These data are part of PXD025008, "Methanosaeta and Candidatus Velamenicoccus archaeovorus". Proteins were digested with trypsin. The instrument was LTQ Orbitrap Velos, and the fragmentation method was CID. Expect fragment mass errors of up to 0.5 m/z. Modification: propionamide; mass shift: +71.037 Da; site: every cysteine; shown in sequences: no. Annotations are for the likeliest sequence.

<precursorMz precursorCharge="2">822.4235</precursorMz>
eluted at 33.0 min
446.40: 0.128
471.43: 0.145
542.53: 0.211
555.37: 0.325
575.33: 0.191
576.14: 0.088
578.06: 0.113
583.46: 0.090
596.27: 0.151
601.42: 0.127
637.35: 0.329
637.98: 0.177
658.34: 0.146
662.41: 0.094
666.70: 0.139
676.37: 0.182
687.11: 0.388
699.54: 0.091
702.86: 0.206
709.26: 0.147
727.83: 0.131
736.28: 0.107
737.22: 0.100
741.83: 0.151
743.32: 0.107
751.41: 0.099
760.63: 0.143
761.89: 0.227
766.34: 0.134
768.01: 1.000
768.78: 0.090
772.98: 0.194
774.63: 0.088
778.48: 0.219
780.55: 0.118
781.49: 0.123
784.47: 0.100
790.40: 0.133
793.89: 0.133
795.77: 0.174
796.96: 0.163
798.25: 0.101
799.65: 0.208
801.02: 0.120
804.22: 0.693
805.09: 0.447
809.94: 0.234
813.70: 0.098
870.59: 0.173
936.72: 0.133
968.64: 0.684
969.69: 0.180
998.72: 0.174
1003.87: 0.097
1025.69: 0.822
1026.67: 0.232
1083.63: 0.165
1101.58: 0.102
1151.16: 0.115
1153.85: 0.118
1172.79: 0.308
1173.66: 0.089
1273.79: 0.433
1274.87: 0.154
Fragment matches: 1025.69 (y10), 968.64 (y9), 1273.79 (y12), 687.11 (y13 2+), 637.35 (y12 2+), 1172.79 (y11), 1026.67 (y10 isotope), 575.33 (y5), 676.37 (b7), 969.69 (y9 isotope), 998.72 (b10), 870.59 (b9), 1274.87 (y12 isotope), 658.34 (b7-H2O), 446.40 (y4), 601.42 (b6-H2O), 813.70 (precursor-H2O 2+), 1173.66 (y11 isotope), 774.63 (y7), 576.14 (y5 isotope)
Leading candidate: ATVVTM[+15.9949]GPPQAESALR
Estimated confidence: confident, 99%
Other possibilities: n/a
Chemical formula: C69H118N20O24S | Share of listed intensity explained: 38% | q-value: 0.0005 | Precursor neutral mass: 1642.832 Da